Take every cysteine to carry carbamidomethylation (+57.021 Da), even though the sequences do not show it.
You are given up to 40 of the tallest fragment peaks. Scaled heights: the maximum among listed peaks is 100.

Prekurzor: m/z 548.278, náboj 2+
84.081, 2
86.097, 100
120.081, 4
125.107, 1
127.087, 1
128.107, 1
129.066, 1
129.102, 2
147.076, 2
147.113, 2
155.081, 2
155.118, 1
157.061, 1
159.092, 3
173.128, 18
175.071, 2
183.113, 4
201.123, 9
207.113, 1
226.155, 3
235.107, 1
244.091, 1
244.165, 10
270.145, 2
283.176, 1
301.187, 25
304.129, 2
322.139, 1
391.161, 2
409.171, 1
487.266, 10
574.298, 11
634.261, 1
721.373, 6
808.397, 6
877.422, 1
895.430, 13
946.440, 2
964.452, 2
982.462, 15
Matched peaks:
* 86.097 = L/I immonium
* 301.187 = y3
* 173.128 = a2
* 982.462 = y9
* 895.430 = y8
* 574.298 = y5
* 244.165 = y2
* 487.266 = y4
* 201.123 = b2
* 808.397 = y7
* 721.373 = y6
* 120.081 = F immonium
* 183.113 = b2-H2O
* 226.155 = y2-H2O
* 159.092 = W immonium
* 147.076 = int. SS-CO
* 304.129 = int. SSF-H2O
* 147.113 = y1
* 129.102 = y1-H2O
* 175.071 = int. SS
* 270.145 = b3-H2O
* 964.452 = y9-H2O
* 84.081 = K-NH3 immonium
* 155.081 = int. GP
* 127.087 = int. GP-CO
* 283.176 = y3-H2O
* 157.061 = int. SS-H2O
* 409.171 = int. SSSF
* 207.113 = int. SF-CO
* 877.422 = y8-H2O
* 235.107 = int. SF
* 322.139 = int. SSF
What it could be:
1. ISSSFSWGPK (confidence 0.99)
Modifications: none | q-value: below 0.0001 | From protein: CUB domain-containing protein (JEQ12_011725, A0A836CSK9)

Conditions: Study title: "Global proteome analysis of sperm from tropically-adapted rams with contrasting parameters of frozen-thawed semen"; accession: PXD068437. The sample material stems from Ovis aries. The sample: strain: hair sheep. Enzyme: trypsin. Spectrometer: Q Exactive Plus.